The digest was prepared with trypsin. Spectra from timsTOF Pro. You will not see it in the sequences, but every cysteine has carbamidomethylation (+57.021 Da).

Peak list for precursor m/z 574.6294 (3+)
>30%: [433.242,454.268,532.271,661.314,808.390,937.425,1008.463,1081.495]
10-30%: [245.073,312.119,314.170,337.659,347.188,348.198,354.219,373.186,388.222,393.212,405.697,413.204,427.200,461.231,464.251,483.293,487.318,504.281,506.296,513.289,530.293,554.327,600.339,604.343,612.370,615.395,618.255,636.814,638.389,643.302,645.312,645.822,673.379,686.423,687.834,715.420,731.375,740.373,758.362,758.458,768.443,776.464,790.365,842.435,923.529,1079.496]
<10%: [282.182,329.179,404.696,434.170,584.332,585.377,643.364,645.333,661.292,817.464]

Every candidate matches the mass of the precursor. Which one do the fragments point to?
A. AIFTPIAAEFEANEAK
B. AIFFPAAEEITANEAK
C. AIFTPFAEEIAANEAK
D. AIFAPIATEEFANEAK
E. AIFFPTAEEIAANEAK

A: AIFTPIAAEFEANEAK. Ion matches (b and y): 12 for A, 3 for B, 6 for C, 6 for D and 3 for E.

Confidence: 0.99
Ion assignments: PIA internal = 282.182, y3-H2O = 329.179, y3 = 347.188, y7++ = 404.696, b4 = 433.242, y4 = 461.231, b5 = 530.293, y5 = 532.271, y12-NH3++ = 636.814, y6-H2O = 643.302, y12++ = 645.312, y6 = 661.314, y7-H2O = 790.365, y7 = 808.390, y8 = 937.425, y9 = 1008.463, y10 = 1079.496